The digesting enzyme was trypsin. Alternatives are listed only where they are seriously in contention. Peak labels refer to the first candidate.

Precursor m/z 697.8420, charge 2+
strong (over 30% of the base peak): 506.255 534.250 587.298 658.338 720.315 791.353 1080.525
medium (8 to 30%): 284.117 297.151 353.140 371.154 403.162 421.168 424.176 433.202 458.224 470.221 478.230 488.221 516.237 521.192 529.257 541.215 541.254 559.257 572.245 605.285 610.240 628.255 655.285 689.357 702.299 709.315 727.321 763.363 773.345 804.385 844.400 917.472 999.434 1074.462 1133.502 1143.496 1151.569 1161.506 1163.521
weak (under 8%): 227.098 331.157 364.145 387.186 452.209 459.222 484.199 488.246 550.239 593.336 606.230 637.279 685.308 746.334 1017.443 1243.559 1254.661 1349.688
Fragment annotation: 689.357 y(5) | 804.385 y(6) | 917.472 y(7) | 1080.525 y(8) | 1151.569 y(9) | 478.230 b(4) | 297.151 b(3)-H2O
Top hit: [Carbamidomethyl]-VSAYIDWINEK, probability 35%